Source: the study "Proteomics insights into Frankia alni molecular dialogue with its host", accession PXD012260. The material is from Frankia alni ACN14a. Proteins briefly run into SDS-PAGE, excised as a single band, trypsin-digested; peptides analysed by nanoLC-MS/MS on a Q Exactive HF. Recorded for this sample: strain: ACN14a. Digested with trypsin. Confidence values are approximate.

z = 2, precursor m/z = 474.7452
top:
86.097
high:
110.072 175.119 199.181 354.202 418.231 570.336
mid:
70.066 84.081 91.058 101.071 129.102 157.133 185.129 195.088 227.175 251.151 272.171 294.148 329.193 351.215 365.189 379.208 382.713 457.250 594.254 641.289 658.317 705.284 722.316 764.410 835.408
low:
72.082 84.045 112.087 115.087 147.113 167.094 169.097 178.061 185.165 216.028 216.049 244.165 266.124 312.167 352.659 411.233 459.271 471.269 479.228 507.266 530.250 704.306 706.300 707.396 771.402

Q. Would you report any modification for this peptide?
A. Yes, the peptide bears oxidation on M7.

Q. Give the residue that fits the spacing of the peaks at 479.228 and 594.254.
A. Subtraction gives 115.026, which matches the residue mass of aspartate (D) (115.027).

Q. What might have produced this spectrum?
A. ILQDNAM[+15.9949]K
Assignment confidence: 99%

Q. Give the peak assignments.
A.
147.11: y1 +K
294.15: y2 +M[+15.9949]
365.19: y3 +A
479.23: y4 +N
594.25: y5 +D
722.32: y6 +Q
227.18: b2 +IL
129.10: y1-H2O
658.32: y6-CH4SO
704.31: y6-H2O
705.28: y6-NH3
352.66: y6-H2O^2
771.40: y7-CH4SO
199.18: a2
84.05: imm. Q-NH3
84.08: imm. K-NH3
86.10: imm. L/I
101.07: imm. Q
Probably co-isolated: IAGHLQPGR/2 at m/z 474.77, with y1 175.12, b2 185.13, y3 329.19, b4 379.21, y4 457.25, y5 570.34, y6 707.40, y7 764.41